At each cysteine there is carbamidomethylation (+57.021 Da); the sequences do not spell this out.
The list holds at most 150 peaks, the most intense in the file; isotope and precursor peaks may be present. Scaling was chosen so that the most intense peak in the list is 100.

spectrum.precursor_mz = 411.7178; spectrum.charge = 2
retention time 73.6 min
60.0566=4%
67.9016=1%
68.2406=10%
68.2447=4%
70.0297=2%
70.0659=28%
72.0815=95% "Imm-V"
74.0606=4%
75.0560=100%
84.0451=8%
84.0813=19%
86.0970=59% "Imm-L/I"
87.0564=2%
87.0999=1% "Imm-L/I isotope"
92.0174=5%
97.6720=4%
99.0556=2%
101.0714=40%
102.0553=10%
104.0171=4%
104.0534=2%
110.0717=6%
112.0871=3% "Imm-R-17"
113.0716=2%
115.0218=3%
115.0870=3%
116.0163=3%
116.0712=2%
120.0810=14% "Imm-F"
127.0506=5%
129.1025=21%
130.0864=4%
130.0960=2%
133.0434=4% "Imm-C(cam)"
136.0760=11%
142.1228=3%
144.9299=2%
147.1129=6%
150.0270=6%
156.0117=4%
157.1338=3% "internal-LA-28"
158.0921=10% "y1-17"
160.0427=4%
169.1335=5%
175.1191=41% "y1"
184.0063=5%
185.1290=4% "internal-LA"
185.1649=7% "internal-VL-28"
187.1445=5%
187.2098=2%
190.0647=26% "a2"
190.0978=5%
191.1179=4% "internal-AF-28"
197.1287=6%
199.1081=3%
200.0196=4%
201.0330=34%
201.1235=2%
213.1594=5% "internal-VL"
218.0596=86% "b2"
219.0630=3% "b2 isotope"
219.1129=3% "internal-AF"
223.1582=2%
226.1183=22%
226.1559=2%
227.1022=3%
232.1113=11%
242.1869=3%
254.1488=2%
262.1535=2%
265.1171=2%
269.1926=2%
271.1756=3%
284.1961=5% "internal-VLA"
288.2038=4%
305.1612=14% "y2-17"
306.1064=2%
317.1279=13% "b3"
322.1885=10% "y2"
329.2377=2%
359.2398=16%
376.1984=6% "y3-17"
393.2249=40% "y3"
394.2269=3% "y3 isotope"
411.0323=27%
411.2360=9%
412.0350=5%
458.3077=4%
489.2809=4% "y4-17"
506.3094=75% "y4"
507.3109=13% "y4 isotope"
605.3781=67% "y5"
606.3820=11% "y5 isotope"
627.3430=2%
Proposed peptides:
1. GCVLAFR: 99%
Modifications: only the fixed ones | Theoretical neutral mass: 821.4218 Da | Matched intensity: 54% | Bonds covered: 5 of 6 | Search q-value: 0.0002 | Measured neutral mass: 821.421 Da | Residues whose order the peaks leave open: G1-C2

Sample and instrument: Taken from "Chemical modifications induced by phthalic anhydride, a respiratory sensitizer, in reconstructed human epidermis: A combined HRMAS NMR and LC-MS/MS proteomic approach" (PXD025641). The analysed material came from Homo sapiens. The sample: material: reconstructed human epidermis; treatment: phthalic anhydride (13C). Proteins were proteolysed with trypsin. Note that the instrument was Q Exactive HF.